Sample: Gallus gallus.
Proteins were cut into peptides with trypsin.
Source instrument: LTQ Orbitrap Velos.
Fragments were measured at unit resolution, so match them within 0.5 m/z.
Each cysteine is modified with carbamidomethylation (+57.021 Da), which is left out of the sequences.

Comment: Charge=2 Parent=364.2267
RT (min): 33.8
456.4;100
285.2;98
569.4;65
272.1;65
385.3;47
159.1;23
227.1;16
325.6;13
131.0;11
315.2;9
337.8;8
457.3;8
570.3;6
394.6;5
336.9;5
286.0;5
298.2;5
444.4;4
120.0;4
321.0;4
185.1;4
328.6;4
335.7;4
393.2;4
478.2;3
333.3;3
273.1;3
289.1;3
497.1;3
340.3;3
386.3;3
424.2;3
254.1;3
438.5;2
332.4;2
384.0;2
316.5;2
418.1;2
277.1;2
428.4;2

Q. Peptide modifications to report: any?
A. No, none to report.

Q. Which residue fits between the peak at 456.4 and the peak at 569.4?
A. The distance between the peaks is 113.0, which fits the residue mass of leucine or isoleucine (L/I), 113.1.

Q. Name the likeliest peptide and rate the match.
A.
  SAILAPR	0.98

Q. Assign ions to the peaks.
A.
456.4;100 y4
285.2;98 y5++
569.4;65 y5
272.1;65 y2 or b3
385.3;47 b4
159.1;23 b2
227.1;16 ?
325.6;13 ?
131.0;11 a2
315.2;9 ?
337.8;8 ?
457.3;8 y4 13C
570.3;6 y5 13C
394.6;5 ?
336.9;5 ?
286.0;5 ?
298.2;5 ?
444.4;4 ?
120.0;4 ?
321.0;4 ?
185.1;4 ?
328.6;4 ?
335.7;4 ?
393.2;4 ?
478.2;3 ?
333.3;3 ?
273.1;3 ?
289.1;3 ?
497.1;3 ?
340.3;3 ?
386.3;3 b4 13C
424.2;3 ?
254.1;3 ?
438.5;2 ?
332.4;2 ?
384.0;2 ?
316.5;2 ?
418.1;2 ?
277.1;2 ?
428.4;2 a5

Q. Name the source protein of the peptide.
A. PH domain-containing protein (LOC421441, A0A8V0ZHL1), residues 1924 to 1930.

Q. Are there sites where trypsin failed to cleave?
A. None were missed.

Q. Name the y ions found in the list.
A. y4 and y5.

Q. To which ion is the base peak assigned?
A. The annotation at m/z 456.4 is y4, which stands for the last 4 residues (LAPR), charge 1+.